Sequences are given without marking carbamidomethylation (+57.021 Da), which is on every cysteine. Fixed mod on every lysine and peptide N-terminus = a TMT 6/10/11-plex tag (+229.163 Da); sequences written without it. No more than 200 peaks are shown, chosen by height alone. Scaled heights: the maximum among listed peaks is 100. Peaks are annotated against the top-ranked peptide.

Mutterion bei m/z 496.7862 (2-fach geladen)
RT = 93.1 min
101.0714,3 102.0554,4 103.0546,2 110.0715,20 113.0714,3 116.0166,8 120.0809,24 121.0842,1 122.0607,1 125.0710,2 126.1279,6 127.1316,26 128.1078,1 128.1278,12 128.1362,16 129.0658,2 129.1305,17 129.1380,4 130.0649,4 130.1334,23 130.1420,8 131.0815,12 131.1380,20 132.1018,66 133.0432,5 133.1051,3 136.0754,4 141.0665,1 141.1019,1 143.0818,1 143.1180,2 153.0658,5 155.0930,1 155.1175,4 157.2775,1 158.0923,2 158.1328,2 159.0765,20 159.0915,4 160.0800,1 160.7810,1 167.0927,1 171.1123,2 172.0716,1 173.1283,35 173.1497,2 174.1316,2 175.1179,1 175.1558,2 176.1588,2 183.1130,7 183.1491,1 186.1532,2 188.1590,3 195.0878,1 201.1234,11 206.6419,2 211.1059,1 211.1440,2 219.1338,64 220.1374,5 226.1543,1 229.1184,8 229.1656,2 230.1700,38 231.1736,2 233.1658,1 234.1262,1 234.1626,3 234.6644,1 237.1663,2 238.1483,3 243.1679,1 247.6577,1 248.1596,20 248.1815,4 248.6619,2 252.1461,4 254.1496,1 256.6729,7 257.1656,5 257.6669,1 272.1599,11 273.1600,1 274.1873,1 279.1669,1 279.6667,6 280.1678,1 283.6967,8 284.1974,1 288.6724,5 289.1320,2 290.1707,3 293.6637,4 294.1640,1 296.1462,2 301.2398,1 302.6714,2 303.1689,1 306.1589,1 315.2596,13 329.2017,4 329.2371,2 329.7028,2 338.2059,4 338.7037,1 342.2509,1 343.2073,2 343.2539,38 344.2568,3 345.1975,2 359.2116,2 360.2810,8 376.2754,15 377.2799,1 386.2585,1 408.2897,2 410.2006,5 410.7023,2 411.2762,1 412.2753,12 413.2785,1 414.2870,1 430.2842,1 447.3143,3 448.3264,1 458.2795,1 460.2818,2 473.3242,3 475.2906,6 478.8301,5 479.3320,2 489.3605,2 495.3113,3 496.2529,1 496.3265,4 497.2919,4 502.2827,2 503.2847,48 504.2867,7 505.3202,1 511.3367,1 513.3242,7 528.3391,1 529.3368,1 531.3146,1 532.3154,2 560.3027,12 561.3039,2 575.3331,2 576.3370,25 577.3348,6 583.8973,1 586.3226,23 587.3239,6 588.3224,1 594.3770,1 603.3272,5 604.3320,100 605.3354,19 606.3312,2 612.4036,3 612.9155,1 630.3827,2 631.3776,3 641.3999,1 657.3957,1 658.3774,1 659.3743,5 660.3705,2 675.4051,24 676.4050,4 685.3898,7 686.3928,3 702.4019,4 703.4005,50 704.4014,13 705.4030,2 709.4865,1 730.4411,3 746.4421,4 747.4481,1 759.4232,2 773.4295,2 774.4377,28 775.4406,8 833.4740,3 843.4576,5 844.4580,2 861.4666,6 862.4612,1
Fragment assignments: 604.3320 b3, 132.1018 y1, 219.1338 y2, 703.4005 b4, 503.2847 b2, 230.1700 cleaved tag, 343.2539 b1, 774.4377 b5, 127.1316 reporter ion, 576.3370 a3, 675.4051 a4, 130.1334 reporter ion, 586.3226 b3-H2O, 131.1380 reporter ion, 159.0765 internal AS, 605.3354 b3 isotope, 129.1305 reporter ion, 128.1362 reporter ion, 315.2596 a1, 704.4014 b4 isotope, 131.0815 internal AS-CO, 128.1278 reporter ion, 272.1599 y3-H2O, 201.1234 y2-H2O, 775.4406 b5 isotope, 130.1420 reporter ion, 504.2867 b2 isotope, 685.3898 b4-H2O, 577.3348 a3 isotope, 475.2906 a2, 126.1279 reporter ion, 861.4666 b6, 587.3239 b3-H2O isotope, 133.0432 immonium C(cam), 220.1374 y2 isotope, 843.4576 b6-H2O, 746.4421 a5, 676.4050 a4 isotope, 129.1380 reporter ion, 133.1051 y1 isotope, 344.2568 b1 isotope, 833.4740 a6, 290.1707 y3, 686.3928 b4-H2O isotope, 231.1736 cleaved tag isotope, 143.1180 internal VA-CO, 171.1123 internal VA, 844.4580 b6-H2O isotope, 705.4030 b4 2nd isotope, 160.0800 internal AS isotope, 747.4481 a5 isotope, 141.0665 internal AS-H2O, 588.3224 b3-H2O 2nd isotope
Suggested sequence: LCTVASL [98%]
Elemental formula: C40[13C]4H78N9[15N]O13S | Monoisotopic mass: 991.5575 Da | Error: +0.3 ppm | Intensity explained: 65% | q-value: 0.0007 | Protein: Albumin (ALB, P49822) | Protein positions: 98-104 | Specificity: one end was not made by the enzyme

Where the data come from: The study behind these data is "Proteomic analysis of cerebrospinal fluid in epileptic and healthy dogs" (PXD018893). Sample origin: Canis lupus familiaris. CSF proteins (35 µg) reduced, alkylated, acetone-precipitated, trypsin-digested, TMT sixplex labelled with pooled internal standard; nanoLC on 50 cm PepMap C18, 120 min gradient, Q Exactive Plus positive mode DDA Top8 with HCD. Sample details: material: cerebrospinal fluid. Protease for the digest: trypsin. Measurements were performed with Q Exactive Plus as the instrument.